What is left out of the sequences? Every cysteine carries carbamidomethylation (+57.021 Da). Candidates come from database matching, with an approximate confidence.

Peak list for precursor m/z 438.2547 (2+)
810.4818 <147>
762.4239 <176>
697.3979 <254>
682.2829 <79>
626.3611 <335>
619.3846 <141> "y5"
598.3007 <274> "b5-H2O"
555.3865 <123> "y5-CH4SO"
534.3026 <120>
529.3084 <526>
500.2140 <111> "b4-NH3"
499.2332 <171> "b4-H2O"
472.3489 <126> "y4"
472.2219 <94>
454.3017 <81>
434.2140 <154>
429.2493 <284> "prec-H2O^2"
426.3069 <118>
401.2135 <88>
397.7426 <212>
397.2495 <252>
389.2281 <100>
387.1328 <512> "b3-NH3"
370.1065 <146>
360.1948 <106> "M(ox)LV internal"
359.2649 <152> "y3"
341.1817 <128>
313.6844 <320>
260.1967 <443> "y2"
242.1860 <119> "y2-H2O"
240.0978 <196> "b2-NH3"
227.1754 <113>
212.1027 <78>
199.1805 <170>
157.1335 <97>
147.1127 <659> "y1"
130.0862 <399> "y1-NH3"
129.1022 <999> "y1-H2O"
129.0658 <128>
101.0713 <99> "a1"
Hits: {"QQM(ox)LVIK": "very high"}
PTMs: oxidation on M3
Elemental formula: C38H70N10O11S
Calculated mass: 874.4946 Da
Precursor error: +0.3 ppm
Taxon: Homo sapiens
Precursor neutral mass: 874.495 Da
Stretches of unproven order: none

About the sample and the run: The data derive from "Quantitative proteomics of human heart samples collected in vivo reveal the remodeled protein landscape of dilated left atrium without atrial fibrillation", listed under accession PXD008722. Biological source: Homo sapiens. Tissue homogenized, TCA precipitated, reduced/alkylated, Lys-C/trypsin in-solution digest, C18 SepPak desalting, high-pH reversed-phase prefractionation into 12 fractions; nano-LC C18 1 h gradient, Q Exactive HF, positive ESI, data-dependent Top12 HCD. Experimental condition: material: right atrium biopsy; clinical group: mitral valve regurgitation; fraction: 1. The proteins had been digested by trypsin. These are HCD spectra.